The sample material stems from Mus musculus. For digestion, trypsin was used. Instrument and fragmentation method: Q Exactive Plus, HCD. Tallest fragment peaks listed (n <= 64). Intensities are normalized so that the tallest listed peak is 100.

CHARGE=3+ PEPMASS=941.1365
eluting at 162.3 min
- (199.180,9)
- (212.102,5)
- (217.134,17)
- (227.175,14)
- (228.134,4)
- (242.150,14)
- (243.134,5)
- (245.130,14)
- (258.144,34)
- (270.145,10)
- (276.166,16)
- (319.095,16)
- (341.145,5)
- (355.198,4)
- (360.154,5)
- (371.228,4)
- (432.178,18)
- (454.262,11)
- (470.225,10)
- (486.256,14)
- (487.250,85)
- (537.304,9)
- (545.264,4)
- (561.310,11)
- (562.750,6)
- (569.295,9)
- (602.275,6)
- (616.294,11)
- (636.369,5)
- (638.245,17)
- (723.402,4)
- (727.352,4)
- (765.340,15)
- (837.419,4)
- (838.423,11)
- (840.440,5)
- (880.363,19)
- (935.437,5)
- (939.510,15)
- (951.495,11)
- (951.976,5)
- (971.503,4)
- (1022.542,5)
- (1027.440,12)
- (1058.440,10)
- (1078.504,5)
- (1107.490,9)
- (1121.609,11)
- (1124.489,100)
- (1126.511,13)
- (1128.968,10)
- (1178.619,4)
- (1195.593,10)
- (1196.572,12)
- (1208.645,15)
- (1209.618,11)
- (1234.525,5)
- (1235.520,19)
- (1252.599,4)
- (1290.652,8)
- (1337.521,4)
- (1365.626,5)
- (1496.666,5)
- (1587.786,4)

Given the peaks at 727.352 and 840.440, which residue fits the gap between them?
The spacing of 113.088 matches leucine or isoleucine (L/I), whose residue mass is 113.084.

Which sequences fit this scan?
SGIIDPGSIVTVSVMLQPFDYDPNEK [very strong]

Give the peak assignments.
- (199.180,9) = int(II-CO)
- (212.102,5) = int(PN)
- (217.134,17) = int(ML-CO)
- (227.175,14) = int(II)
- (228.134,4) = unassigned
- (242.150,14) = int(LQ)
- (243.134,5) = unassigned
- (245.130,14) = int(ML)
- (258.144,34) = b3+
- (270.145,10) = unassigned
- (276.166,16) = unassigned
- (319.095,16) = unassigned
- (341.145,5) = int(PNE)
- (355.198,4) = int(PGSI)
- (360.154,5) = int(PFD)
- (371.228,4) = b4+
- (432.178,18) = y7-NH3++
- (454.262,11) = int(PGSIV)
- (470.225,10) = y4-NH3+
- (486.256,14) = b5+
- (487.250,85) = y4+
- (537.304,9) = unassigned
- (545.264,4) = unassigned
- (561.310,11) = unassigned
- (562.750,6) = y9++
- (569.295,9) = unassigned
- (602.275,6) = y5+
- (616.294,11) = unassigned
- (636.369,5) = unassigned
- (638.245,17) = int(PFDYD)
- (723.402,4) = unassigned
- (727.352,4) = b8+
- (765.340,15) = y6+
- (837.419,4) = unassigned
- (838.423,11) = unassigned
- (840.440,5) = b9+
- (880.363,19) = y7+
- (935.437,5) = unassigned
- (939.510,15) = b10+
- (951.495,11) = unassigned
- (951.976,5) = unassigned
- (971.503,4) = unassigned
- (1022.542,5) = b11-H2O+
- (1027.440,12) = y8+
- (1058.440,10) = unassigned
- (1078.504,5) = unassigned
- (1107.490,9) = unassigned
- (1121.609,11) = b12-H2O+
- (1124.489,100) = y9+
- (1126.511,13) = unassigned
- (1128.968,10) = unassigned
- (1178.619,4) = unassigned
- (1195.593,10) = unassigned
- (1196.572,12) = unassigned
- (1208.645,15) = b13-H2O+
- (1209.618,11) = unassigned
- (1234.525,5) = y10-H2O+
- (1235.520,19) = y10-NH3+
- (1252.599,4) = unassigned
- (1290.652,8) = unassigned
- (1337.521,4) = unassigned
- (1365.626,5) = y11+
- (1496.666,5) = y12+
- (1587.786,4) = unassigned